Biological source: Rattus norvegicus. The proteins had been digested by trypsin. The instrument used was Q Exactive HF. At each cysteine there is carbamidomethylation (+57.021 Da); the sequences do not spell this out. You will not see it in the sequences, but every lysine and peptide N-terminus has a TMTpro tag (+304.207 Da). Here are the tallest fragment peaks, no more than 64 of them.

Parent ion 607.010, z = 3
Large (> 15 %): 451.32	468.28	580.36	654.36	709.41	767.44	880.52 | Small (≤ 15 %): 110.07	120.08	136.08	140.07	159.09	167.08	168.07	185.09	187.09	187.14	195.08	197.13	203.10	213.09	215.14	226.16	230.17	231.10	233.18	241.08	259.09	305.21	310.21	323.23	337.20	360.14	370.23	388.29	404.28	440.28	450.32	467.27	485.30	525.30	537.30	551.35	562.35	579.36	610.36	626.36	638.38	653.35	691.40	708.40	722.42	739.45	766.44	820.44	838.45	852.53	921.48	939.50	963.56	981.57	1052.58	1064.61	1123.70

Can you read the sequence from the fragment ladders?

Taking the precursor at m/z 607.010 with its charge of 3+, we get a neutral mass of 1818.008 Da.

y-ion ladder, read starting at the C-terminus, from H2O plus a proton (19.018):
y1 451.32: +432.30 = K(+304.21)
y2 580.36: +129.04 = E
y3 709.41: +129.05 = E
y4 838.45: +129.04 = E
y5 939.50: +101.05 = T
y6 1052.58: +113.08 = L/I
From the final y ion to the full peptide (MH+): 766.44 = a gap, left open

b series, read from the N-terminus, beginning at a proton (1.007):
b1 468.28: +467.27 = Y with the terminal +304.21
b2 654.36: +186.08 = W
b3 767.44: +113.08 = L/I
b4 880.52: +113.08 = L/I
b5 981.57: +101.05 = T

The match is YWLITEEEK (calculated mass 1818.006 Da). The masses do not tell L from I, so that choice is not read from the ladders.

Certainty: 0.99
Peak labels: 136.08 [imm(Y)], 159.09 [imm(W)], 187.14 [int(IT-CO)], 197.13 [int(IT-H2O)], 203.10 [int(TE-CO)], 213.09 [int(TE-H2O)], 215.14 [int(IT)], 226.16 [y1(2+)], 231.10 [int(TE)], 241.08 [int(EE-H2O)], 259.09 [int(EE)], 305.21 [intact tag], 360.14 [int(TEE)], 440.28 [a1], 451.32 [y1], 468.28 [b1], 562.35 [y2-H2O], 580.36 [y2], 626.36 [a2], 654.36 [b2], 691.40 [y3-H2O], 709.41 [y3], 739.45 [a3], 767.44 [b3], 820.44 [y4-H2O], 838.45 [y4], 852.53 [a4], 880.52 [b4], 921.48 [y5-H2O], 939.50 [y5], 963.56 [b5-H2O], 981.57 [b5], 1052.58 [y6]